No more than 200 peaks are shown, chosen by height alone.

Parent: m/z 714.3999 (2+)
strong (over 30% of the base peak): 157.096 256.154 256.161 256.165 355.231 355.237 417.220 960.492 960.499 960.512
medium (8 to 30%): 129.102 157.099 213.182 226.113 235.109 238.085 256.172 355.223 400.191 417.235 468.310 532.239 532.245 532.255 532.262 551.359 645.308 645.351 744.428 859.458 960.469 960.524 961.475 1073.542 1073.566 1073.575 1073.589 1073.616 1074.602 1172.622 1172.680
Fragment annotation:
- 129.102: a1
- 157.096: b1
- 256.165: b2
- 355.231: b3
- 400.191: y3-17
- 417.220: y3
- 468.310: b4
- 532.245: y4
- 551.359: b5-18
- 960.469: y8
- 1073.566: y9
- 1172.622: y10
Candidate: (carb)-LVVITDVIDQNR (confidence 0.90)
Modified residues: carbamylation on the N-terminus
Molecular formula: C61H106N18O21
Theoretical neutral mass: 1426.7780 Da
Explained intensity: 32%
Cleavages seen: 6 of 11
Protein's organism: Chlamydomonas reinhardtii
Measured neutral mass: 1426.785 Da

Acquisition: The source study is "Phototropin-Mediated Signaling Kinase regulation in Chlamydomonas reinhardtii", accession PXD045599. Sample: Chlamydomonas reinhardtii. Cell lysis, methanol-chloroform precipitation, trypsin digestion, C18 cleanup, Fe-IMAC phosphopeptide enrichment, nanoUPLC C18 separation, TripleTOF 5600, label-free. The digestion used trypsin. Source instrument: TripleTOF 5600.